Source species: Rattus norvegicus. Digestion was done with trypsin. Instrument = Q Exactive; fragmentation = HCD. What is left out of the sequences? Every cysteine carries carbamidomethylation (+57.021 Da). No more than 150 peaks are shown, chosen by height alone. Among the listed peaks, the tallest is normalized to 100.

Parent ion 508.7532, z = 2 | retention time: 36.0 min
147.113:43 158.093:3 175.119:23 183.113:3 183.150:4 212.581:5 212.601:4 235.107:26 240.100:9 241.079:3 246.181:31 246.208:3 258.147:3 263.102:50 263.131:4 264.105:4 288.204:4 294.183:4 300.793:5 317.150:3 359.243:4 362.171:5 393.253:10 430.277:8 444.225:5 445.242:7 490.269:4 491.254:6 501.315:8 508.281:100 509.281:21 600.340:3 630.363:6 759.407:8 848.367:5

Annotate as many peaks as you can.
ion	m/z
y1	175.119
y2	288.204
y3	359.243
y4	430.277
y5	501.315
y6	630.363
y7	759.407
y8^2	444.225
y1-NH3	158.093
b2-H2O	240.100
b2-NH3	241.079

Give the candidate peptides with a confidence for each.
EQEEAAALR (99%)